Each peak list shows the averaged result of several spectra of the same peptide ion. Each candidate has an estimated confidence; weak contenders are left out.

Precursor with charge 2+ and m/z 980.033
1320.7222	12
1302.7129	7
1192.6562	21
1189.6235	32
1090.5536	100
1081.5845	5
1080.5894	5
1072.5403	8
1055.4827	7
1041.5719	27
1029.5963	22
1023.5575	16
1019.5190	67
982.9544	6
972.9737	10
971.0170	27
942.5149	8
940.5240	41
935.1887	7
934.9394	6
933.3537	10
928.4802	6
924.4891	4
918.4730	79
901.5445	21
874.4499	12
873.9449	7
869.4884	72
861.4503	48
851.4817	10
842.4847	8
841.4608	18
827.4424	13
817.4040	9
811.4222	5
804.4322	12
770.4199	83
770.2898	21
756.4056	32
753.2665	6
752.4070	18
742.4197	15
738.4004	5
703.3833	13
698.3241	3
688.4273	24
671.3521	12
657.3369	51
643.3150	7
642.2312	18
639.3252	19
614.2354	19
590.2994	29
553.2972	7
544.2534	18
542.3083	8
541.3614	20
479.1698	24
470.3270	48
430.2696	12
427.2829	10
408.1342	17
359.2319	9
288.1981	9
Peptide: VLITDDLVATGGTLC(+57.02)AAIR
How sure: 99%
PTMs: carbamidomethylation on C15 | Formula: C84H147N23O28S | Theoretical neutral mass: 1958.0507 Da | Intensity explained: 65% | Cleavages seen: 16 of 18 | Order not fixed by the main ion series: V1-L2, I18-R19
Identified fragments:
288.1981: y2
359.2319: y3
427.2829: b4
430.2696: y4
542.3083: b5
590.2994: y5
639.3252: b6-H2O
657.3369: b6
703.3833: y6
742.4197: a7
752.4070: b7-H2O
770.4199: b7
804.4322: y7
817.4040: y16^2
851.4817: b8-H2O
861.4503: y8
869.4884: b8
873.9449: y17^2
874.4499: y17^2+i
918.4730: y9
940.5240: b9
971.0170: precursor-H2O^2
1019.5190: y10
1023.5575: b10-H2O
1041.5719: b10
1072.5403: y11-H2O
1080.5894: b11-H2O
1081.5845: b11-H2O+i
1090.5536: y11
1189.6235: y12
1302.7129: y13

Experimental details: Species of origin: Zea mays. MS2 fragmentation method: CID.